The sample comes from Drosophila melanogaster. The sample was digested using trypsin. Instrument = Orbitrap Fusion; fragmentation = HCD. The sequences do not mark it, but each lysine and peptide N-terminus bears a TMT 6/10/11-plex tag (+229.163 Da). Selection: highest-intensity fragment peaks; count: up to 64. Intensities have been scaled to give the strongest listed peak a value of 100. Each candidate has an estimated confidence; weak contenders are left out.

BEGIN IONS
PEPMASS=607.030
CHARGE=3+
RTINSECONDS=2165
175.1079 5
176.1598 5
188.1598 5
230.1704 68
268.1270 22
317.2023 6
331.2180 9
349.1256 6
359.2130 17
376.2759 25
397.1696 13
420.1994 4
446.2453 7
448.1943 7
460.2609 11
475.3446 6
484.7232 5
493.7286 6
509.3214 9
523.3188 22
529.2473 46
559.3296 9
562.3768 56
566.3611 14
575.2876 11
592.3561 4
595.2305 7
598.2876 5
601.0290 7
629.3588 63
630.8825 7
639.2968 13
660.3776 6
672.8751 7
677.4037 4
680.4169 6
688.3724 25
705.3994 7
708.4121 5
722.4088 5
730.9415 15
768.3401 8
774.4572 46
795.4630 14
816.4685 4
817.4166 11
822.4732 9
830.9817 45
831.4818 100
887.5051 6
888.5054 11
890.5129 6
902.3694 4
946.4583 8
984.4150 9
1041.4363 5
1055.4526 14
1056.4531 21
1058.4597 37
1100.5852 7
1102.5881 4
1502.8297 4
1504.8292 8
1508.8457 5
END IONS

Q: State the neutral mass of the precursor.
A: Using (m/z − 1.00728) × 3, the mass is 1818.068 Da.

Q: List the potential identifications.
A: ETVEKPDSVK
Conf.: 99%

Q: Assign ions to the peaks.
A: y1 (376.28) | y2 (475.34) | y3 (562.38) | y4 (677.40) | y5 (774.46) | y6++ (566.36) | y7++ (630.88) | y8++ (680.42) | y9++ (730.94) | b1 (359.21) | b2 (460.26) | b3 (559.33) | b4 (688.37) | b5++ (523.32) | b7++ (629.36) | b8++ (672.88) | b9++ (722.41) | y4-NH3 (660.38) | a1 (331.22) | precursor-H2O+++ (601.03) | whole tag (230.17)

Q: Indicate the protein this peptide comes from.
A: GH07049p (Dmel\CG6409, Q9VTC3), residues 249 to 258.

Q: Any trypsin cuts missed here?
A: Missed sites: 0.